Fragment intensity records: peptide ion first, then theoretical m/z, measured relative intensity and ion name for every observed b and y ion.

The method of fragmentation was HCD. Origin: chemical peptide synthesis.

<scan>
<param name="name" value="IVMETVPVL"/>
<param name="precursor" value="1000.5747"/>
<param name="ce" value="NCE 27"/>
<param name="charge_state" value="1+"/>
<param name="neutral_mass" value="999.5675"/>
<mz>213.16 328.22 574.29 673.36</mz>
<intensity>272 999 974 394</intensity>
<ion>"b2" "y3" "b5" "b6"</ion>
</scan>

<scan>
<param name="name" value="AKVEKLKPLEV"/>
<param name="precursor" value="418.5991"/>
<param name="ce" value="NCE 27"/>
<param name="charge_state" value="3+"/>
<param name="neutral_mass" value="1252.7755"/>
<mz>118.09 200.14 247.13 278.68 299.21 335.22 360.21 399.27 413.77 428.25 447.79 457.27 478.29 504.33 527.83 556.35 568.86 585.36 591.88 669.43 698.44 797.52 826.54 894.58 955.58 1054.65</mz>
<intensity>999 559 49 13 190 56 11 65 41 127 55 168 41 333 210 116 641 145 106 160 82 73 54 8 35 7</intensity>
<ion>"y1" "b2" "y2" "b5^2" "b3" "b6^2" "y3" "b7^2" "y7^2" "b4" "b8^2" "y4" "y8^2" "b9^2" "y9^2" "b5" "b10^2" "y5" "y10^2" "b6" "y6" "b7" "y7" "b8" "y8" "y9"</ion>
</scan>

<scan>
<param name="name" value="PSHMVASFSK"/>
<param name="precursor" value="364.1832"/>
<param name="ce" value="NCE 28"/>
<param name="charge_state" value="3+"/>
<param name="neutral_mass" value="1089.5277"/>
<mz>147.11 161.58 185.09 191.11 227.10 234.14 234.63 270.14 276.63 312.15 319.68 322.15 355.67 381.21 385.20 453.19 453.73 468.25 497.24 539.28 552.26 623.30 638.35 710.33 769.39 857.40</mz>
<intensity>208 58 9 13 174 535 30 20 206 74 9 779 45 285 10 599 51 493 194 999 114 57 252 86 96 7</intensity>
<ion>"y1" "b3^2" "b2" "y3^2" "b4^2" "y2" "y4^2" "y5^2" "b5^2" "b6^2" "y6^2" "b3" "b7^2" "y3" "y7^2" "b4" "y8^2" "y4" "y9^2" "y5" "b5" "b6" "y6" "b7" "y7" "b8"</ion>
</scan>

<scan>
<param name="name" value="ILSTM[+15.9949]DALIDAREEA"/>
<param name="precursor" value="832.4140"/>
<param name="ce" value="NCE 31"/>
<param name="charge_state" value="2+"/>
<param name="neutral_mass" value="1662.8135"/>
<mz>219.10 227.18 314.21 348.14 415.26 504.24 562.29 575.28 625.29 675.81 677.32 690.31 719.33 748.35 775.87 787.89 803.39 861.44 916.47 974.52 987.51 1089.55 1102.54 1249.57 1316.69 1350.62 1437.65 1550.74</mz>
<intensity>10 567 146 17 21 175 28 930 47 49 49 999 30 143 38 17 803 72 626 14 368 14 470 211 9 124 381 26</intensity>
<ion>"y2" "b2" "b3" "y3" "b4" "y4" "b5" "y5" "y11^2" "y12^2" "b6" "y6" "y13^2" "b7" "y14^2" "b14^2" "y7" "b8" "y8" "b9" "y9" "b10" "y10" "y11" "b12" "y12" "y13" "y14"</ion>
</scan>

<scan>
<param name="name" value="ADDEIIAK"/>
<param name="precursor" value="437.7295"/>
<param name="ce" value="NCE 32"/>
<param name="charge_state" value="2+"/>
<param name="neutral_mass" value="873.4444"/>
<mz>147.11 187.07 218.15 302.10 331.23 344.70 402.21 431.14 444.32 544.22 573.36 657.31 688.39 803.41</mz>
<intensity>411 703 999 190 739 4 12 141 397 69 280 20 798 537</intensity>
<ion>"y1" "b2" "y2" "b3" "y3" "y6^2" "y7^2" "b4" "y4" "b5" "y5" "b6" "y6" "y7"</ion>
</scan>

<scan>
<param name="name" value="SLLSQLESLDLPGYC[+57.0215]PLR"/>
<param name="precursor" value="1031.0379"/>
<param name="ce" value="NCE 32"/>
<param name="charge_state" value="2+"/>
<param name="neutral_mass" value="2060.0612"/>
<mz>175.12 201.12 314.21 385.26 401.24 529.30 545.29 642.38 708.35 765.37 771.42 858.46 862.42 975.51 1090.54 1203.62 1290.65 1419.69 1532.78 1747.87</mz>
<intensity>89 404 188 166 83 64 153 75 39 63 33 13 999 433 299 85 220 190 82 12</intensity>
<ion>"y1" "b2" "b3" "y3" "b4" "b5" "y4" "b6" "y5" "y6" "b7" "b8" "y7" "y8" "y9" "y10" "y11" "y12" "y13" "y15"</ion>
</scan>

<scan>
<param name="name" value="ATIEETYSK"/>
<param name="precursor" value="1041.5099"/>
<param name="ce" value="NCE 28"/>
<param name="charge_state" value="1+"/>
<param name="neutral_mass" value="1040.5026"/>
<mz>173.09 234.14 397.21 415.22 498.26 544.26 627.30 645.31 756.34 808.37 869.43</mz>
<intensity>44 110 515 189 725 122 999 191 303 111 171</intensity>
<ion>"b2" "y2" "y3" "b4" "y4" "b5" "y5" "b6" "y6" "b7" "y7"</ion>
</scan>

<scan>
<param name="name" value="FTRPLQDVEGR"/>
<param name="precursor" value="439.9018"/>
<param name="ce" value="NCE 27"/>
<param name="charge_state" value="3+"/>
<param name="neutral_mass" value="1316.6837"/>
<mz>175.12 181.10 203.12 230.63 232.14 249.12 251.64 288.14 308.18 352.17 361.18 372.21 405.22 408.71 429.73 457.24 460.25 479.26 502.28 535.29 543.78 575.28 585.81 615.36 703.34 743.42 816.42 858.45 913.47 957.52</mz>
<intensity>52 3 14 38 314 86 12 7 64 10 624 127 144 6 121 41 372 17 21 439 3 843 999 410 86 70 11 264 36 12</intensity>
<ion>"y1" "y3^2" "b3^2" "y4^2" "y2" "b2" "b4^2" "y5^2" "b5^2" "y6^2" "y3" "b6^2" "b3" "y7^2" "b7^2" "y8^2" "y4" "b8^2" "b4" "y9^2" "b9^2" "y5" "y10^2" "b5" "y6" "b6" "y7" "b7" "y8" "b8"</ion>
</scan>